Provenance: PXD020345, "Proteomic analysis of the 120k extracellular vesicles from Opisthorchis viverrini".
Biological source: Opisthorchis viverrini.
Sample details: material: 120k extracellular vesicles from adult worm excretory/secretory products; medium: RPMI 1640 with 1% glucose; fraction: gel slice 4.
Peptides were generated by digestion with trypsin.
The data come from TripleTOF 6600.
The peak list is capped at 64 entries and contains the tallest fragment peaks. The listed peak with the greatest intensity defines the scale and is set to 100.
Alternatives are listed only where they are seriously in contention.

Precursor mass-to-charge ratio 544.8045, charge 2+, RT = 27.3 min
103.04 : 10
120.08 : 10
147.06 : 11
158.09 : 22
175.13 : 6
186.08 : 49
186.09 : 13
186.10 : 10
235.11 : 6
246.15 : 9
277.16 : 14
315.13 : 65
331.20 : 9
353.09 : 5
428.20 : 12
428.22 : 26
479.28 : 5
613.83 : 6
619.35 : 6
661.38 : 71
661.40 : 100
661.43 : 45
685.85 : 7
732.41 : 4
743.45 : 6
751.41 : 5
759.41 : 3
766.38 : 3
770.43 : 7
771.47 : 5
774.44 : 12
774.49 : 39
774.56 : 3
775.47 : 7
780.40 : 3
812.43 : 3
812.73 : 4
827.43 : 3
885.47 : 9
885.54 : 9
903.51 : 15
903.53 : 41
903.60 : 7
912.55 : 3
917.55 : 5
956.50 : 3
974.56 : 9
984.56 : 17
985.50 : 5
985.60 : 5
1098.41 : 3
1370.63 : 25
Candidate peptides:
- NAEIPLYLR | 0.90
Chemical formula: C50H81N13O14; Monoisotopic mass: 1087.6026 Da; Error: -7.5 ppm; Explained intensity: 46%; Bond coverage: 4 of 8; Precursor neutral mass: 1087.594 Da; Order not fixed by the main ion series: P5-R9
Matched peaks: 661.40 -> y5, 774.49 -> y6, 903.53 -> y7, 974.56 -> y8, 186.08 -> b2, 315.13 -> b3, 428.22 -> b4, 479.28 -> y8-NH3++, 158.09 -> a2